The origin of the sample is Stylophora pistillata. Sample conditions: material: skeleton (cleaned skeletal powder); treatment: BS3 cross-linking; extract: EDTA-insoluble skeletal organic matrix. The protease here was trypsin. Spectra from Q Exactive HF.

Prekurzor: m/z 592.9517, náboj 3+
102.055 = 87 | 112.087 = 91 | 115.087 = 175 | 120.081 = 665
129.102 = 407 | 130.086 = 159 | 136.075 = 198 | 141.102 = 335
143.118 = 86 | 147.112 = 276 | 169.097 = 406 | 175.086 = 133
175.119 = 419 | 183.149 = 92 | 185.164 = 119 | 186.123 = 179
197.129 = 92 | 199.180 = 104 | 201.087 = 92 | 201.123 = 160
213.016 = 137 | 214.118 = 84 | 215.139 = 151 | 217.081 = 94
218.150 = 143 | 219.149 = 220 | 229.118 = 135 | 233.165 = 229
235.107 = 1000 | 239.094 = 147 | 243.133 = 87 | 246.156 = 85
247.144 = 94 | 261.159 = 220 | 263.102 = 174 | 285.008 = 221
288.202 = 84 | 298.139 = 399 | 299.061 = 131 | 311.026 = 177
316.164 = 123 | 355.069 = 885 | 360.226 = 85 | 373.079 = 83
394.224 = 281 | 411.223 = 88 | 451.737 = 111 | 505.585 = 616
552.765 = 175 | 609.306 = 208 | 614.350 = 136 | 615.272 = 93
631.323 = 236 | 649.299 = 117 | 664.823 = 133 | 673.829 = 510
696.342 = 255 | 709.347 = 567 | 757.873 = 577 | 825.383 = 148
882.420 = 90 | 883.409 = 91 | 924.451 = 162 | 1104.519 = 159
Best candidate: DFPAEISDDDRK[Formyl]AAAK
Estimated confidence: 75%
Precursor neutral mass: 1775.833 Da
Ion assignments:
a2 235.11
immonium F 120.08
y14^3 505.59
y14^2 757.87
y13^2 709.35
y12^2 673.83
y1-H2O 129.10
internal-PAE 298.14
y7^2 394.22
y1 147.11
y11^2 609.31
y10^2 552.77
b2 263.10
y2-NH3 201.12
y1-NH3 130.09
y10 1104.52
y2 218.15
y12-H2O^2 664.82
internal-FPA 316.16
y8^2 451.74
immonium R-NH3 112.09
internal-PAEI 411.22
immonium E 102.06
y4 360.23
internal-AAA 214.12